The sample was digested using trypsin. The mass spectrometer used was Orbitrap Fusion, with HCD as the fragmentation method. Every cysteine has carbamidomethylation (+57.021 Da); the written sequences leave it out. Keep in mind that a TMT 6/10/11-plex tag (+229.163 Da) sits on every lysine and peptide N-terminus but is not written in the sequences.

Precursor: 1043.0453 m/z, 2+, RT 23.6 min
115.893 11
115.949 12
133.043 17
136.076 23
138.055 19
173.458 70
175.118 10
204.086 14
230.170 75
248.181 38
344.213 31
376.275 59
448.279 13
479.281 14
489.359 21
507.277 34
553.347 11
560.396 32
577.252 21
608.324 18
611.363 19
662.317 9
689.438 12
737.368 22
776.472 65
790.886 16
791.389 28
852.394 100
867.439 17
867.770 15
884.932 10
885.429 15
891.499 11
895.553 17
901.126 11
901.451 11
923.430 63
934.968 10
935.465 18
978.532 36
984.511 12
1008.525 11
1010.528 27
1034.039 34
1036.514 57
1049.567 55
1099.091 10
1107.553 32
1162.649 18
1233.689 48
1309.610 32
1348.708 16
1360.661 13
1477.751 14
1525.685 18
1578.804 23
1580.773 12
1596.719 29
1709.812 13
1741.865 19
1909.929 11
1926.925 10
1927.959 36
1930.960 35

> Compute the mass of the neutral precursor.
2084.076 Da [(m/z − 1.00728) × 2].

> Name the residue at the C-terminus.
That is lysine (K).

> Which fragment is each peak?
y1 (376.275), y2 (489.359), y3 (560.396), y4 (689.438), y5 (776.472), y6 (891.499), y7 (978.532), y8 (1049.567), y9 (1162.649), y10 (1233.689), y11 (1348.708), y12 (1477.751), y13 (1578.804), y14 (1741.865), b1 (344.213), b2 (507.277), b3 (608.324), b4 (737.368), b5 (852.394), b6 (923.430), b7 (1036.514), b8 (1107.553), b10 (1309.610), b12 (1525.685), b13 (1596.719), b14 (1709.812), a2 (479.281), a7 (1008.525), prec-18^2 (1034.039), immonium Y (136.076), cleaved tag (230.170)

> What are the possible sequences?
NYTEDAIASDSEAIK (very high)

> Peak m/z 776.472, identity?
The identity of the m/z 776.472 peak is y5: the last 5 residues (SEAIK), charge 1+.

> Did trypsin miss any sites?
No missed cleavages.

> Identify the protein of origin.
Proteasome subunit alpha-type 8 (PSMA8, Q8TAA3), residues 183 to 197.

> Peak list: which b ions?
b1, b2, b3, b4, b5, b6, b7, b8, b10, b12, b13 and b14.